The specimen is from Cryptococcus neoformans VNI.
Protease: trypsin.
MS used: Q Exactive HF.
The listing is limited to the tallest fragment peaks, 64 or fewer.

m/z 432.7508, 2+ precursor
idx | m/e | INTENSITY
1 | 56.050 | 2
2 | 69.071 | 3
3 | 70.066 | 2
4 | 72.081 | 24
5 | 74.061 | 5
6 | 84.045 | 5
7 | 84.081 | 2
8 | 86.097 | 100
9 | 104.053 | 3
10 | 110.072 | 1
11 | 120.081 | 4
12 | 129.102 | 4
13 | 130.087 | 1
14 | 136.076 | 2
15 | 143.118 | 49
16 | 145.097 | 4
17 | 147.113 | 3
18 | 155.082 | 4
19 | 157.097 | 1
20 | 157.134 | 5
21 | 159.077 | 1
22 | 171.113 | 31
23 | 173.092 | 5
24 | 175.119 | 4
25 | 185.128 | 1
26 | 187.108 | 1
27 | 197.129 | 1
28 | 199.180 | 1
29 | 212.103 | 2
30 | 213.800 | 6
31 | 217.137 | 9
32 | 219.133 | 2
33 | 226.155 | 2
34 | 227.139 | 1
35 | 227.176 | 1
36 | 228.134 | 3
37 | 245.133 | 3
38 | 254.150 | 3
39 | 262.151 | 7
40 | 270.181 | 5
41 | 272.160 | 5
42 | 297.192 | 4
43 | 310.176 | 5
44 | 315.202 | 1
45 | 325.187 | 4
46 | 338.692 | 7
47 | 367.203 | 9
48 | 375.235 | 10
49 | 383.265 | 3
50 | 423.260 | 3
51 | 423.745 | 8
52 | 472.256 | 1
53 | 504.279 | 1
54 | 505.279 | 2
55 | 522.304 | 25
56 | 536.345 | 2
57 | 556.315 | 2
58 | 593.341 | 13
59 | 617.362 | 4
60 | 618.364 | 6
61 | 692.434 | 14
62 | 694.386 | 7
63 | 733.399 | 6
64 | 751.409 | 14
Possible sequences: {"IGTAFLSR": "almost certain, 99%"}
PTMs: none | Elemental formula: C39H65N11O11 | Precursor error: +0.6 ppm | Explained intensity: 70% | Bonds covered: 7 of 7 | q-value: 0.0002 | Protein's organism: Cryptococcus neoformans | Neutral mass: 863.487 Da | Order taken from the database: none
Assignments: 74.061 -> imm(T), 86.097 -> imm(L/I), 120.081 -> imm(F), 143.118 -> a2+, 145.097 -> int TA-CO, 155.082 -> int TA-H2O, 159.077 -> int GT, 171.113 -> b2+, 173.092 -> int TA, 175.119 -> y1+, 254.150 -> b3-H2O+, 262.151 -> y2+, 272.160 -> b3+, 325.187 -> b4-H2O+, 338.692 -> y6-H2O++, 367.203 -> y7-H2O++, 375.235 -> y3+, 423.745 -> prec-H2O++, 472.256 -> b5-H2O+, 505.279 -> y4-NH3+, 522.304 -> y4+, 593.341 -> y5+, 694.386 -> y6+, 733.399 -> y7-H2O+, 751.409 -> y7+
Another precursor seems to contribute: AVGVIIYK (2+, m/z 431.77): 147.113 -> y1+, 228.134 -> b3+, 310.176 -> y2+, 423.260 -> y3+, 536.345 -> y4+, 692.434 -> y6+